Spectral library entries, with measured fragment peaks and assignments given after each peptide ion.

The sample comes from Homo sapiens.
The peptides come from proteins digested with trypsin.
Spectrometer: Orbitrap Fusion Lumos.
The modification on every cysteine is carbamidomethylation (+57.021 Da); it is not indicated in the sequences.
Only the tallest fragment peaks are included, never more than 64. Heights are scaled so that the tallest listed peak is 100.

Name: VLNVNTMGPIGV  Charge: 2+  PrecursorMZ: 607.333
118.086 -> 26 [y1], 127.086 -> 8 [internal GP-CO], 129.102 -> 64, 155.081 -> 14 [internal GP], 157.097 -> 11 [y2-H2O]
175.107 -> 100 [y2], 183.149 -> 36 [internal PI-CO], 185.165 -> 30 [a2], 186.124 -> 8 [internal NV-CO], 199.180 -> 10
211.144 -> 11 [internal PI], 213.159 -> 22 [b2], 214.118 -> 8 [internal NV], 216.098 -> 5 [internal NT], 228.134 -> 6 [internal LN]
240.170 -> 16, 268.166 -> 20 [internal GPI], 288.192 -> 4 [y3], 315.167 -> 4 [internal VNT], 325.187 -> 7 [internal GPIG]
327.203 -> 39 [b3], 328.161 -> 5 [internal NVN], 371.211 -> 9, 385.244 -> 21 [y4], 398.276 -> 10 [a4]
399.206 -> 4 [internal MGPI], 404.161 -> 4 [internal NTMG], 415.215 -> 8, 426.271 -> 14 [b4], 429.206 -> 5 [internal NVNT]
441.244 -> 4 [internal LNVN], 442.266 -> 31 [y5], 500.252 -> 5, 540.311 -> 6 [b5], 573.305 -> 7 [y6]
586.305 -> 4, 597.273 -> 4, 600.249 -> 4, 614.300 -> 5, 617.273 -> 6
623.350 -> 8 [b6-H2O], 624.339 -> 9 [b6-NH3], 641.360 -> 15 [b6], 656.318 -> 4, 673.335 -> 5
674.347 -> 4 [y7], 698.360 -> 4, 699.319 -> 4, 713.335 -> 6, 730.354 -> 6
737.363 -> 7, 754.389 -> 8 [b7-H2O], 755.381 -> 11 [b7-NH3], 772.398 -> 9 [b7], 794.388 -> 8
795.372 -> 15, 801.423 -> 4 [a8], 811.411 -> 19 [b8-H2O], 812.398 -> 46 [b8-NH3], 829.422 -> 45 [b8]
926.472 -> 4 [b9], 988.563 -> 16, 1022.533 -> 5 [b10-NH3], 1039.557 -> 4 [b10]
Confidence: high, 99%